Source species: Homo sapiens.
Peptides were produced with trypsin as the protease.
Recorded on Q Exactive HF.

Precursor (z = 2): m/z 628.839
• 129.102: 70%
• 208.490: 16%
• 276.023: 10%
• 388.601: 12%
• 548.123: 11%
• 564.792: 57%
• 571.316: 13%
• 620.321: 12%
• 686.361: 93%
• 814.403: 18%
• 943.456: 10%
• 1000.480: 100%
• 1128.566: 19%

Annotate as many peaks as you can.
y6 at 686.361; y7 +Q at 814.403; y8 +E at 943.456; y9 +G at 1000.480; y10 +K at 1128.566; y10^2 at 564.792; b5 at 571.316; p-NH3^2 at 620.321

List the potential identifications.
  KKGEQPTGQQR [99%]

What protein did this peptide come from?
Proline-rich protein PRCC (PRCC, Q92733), residues 442 to 452.

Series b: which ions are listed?
b5.

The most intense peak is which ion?
The peak at m/z 1000.480 comes from y9, that is, the last 9 residues (GEQPTGQQR), charge 1+.

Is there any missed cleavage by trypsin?
Yes, 2; the enzyme did not cut after K1 and K2.